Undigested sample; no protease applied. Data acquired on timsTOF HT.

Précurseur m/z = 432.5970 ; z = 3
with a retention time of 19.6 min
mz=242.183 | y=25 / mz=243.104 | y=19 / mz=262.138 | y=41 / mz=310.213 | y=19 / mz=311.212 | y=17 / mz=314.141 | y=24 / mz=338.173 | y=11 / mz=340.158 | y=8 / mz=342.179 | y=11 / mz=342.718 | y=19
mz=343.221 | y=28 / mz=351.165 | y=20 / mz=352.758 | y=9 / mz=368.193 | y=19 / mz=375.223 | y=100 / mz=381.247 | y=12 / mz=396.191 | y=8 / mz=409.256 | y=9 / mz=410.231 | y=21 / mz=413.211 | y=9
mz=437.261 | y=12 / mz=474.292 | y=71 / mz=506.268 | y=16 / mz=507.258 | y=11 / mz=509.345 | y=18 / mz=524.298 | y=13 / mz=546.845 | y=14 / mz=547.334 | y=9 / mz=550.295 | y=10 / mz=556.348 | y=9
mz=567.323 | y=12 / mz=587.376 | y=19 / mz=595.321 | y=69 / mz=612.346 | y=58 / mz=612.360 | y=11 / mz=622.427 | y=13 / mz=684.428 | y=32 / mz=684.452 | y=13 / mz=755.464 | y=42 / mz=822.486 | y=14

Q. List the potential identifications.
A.
1. ANQVKAPLVLKD | confident

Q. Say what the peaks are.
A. 375.223 y3, 474.292 y4, 595.321 b6-17, 612.346 b6, 755.464 y7, 262.138 y2, 684.428 y6, 242.183 internal LK, 314.141 b3, 310.213 internal PLV, 587.376 y5, 342.718 y6(2+), 546.845 y10-18(2+), 822.486 b8, 381.247 internal APLV, 342.179 internal NQV, 413.211 b4, 547.334 y10-17(2+), 396.191 b4-17